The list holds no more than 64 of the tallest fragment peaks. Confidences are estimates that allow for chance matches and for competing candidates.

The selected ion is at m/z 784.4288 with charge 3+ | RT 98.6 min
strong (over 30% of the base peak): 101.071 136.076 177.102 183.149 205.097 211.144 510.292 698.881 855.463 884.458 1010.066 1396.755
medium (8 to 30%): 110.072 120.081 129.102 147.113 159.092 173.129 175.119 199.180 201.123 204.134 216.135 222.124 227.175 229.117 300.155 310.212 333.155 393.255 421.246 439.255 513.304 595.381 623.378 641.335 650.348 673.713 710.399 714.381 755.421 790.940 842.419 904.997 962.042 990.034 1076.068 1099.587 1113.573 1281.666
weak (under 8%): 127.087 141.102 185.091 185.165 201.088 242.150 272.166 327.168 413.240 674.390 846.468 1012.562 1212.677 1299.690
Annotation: 175.119 -> y1 +R, 650.348 -> y6, 884.458 -> y8 +PH, 1012.562 -> y9 +K, 1099.587 -> y10 +S, 1212.677 -> y11 +I, 1299.690 -> y12 +S, 1396.755 -> y13 +P, 698.881 -> y13^2, 755.421 -> y14^2 +L, 790.940 -> y15^2 +A, 855.463 -> y16^2 +E, 904.997 -> y17^2 +V, 1010.066 -> y19^2 +PL, 673.713 -> y19^3, 205.097 -> b2 +GF, 333.155 -> b3 +Q, 177.102 -> a2, 173.129 -> internal SI-CO, 183.149 -> internal PL-CO, 185.091 -> internal PS, 201.088 -> internal EA, 201.123 -> internal SI, 211.144 -> internal PL, 216.135 -> internal SK, 229.117 -> internal VE, 300.155 -> internal VEA, 310.212 -> internal PLV, 413.240 -> internal LVEA, 439.255 -> internal PLVE, 510.292 -> internal PLVEA, 513.304 -> internal PSISK, 623.378 -> internal PLVEAL, 101.071 -> immonium Q, 110.072 -> immonium H, 120.081 -> immonium F
Peptide matches: {"GFQPLVEALPSISKPHSTSTVR": "confident, 99%"}
PTMs: none
Formula: C105H171N29O32
Error: +0.0 ppm
Matched intensity: 75%
Neutral mass: 2350.265 Da
Order not shown by the fragments: G1-F2, P4-L5, P15-H16, S17-V21

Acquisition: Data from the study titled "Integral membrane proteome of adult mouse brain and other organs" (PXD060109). The sample originates from Mus musculus. The sample: genotype: wild type; material: lung; extract: integral membrane fraction (carbonate-extracted); time: adult. Digestion was done with trypsin.